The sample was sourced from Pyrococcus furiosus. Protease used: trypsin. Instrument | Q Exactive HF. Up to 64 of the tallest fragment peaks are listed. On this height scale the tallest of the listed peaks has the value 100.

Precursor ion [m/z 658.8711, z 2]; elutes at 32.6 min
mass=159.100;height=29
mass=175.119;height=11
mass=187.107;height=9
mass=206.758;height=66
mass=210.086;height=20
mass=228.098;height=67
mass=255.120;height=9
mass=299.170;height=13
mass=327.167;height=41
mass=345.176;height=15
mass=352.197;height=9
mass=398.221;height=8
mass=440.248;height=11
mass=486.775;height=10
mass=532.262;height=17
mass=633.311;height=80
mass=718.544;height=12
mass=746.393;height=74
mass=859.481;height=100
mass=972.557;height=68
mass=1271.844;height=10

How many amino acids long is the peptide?
12 residues in total.

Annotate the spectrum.
175.119 -> y1, 187.107 -> internal SV, 228.098 -> b3-18, 327.167 -> b4-18, 345.176 -> b4, 352.197 -> internal ITH, 440.248 -> b5-18, 532.262 -> y4, 633.311 -> y5, 746.393 -> y6, 859.481 -> y7, 972.557 -> y8

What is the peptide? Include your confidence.
GTSVLLITHYGR
How sure: 0.99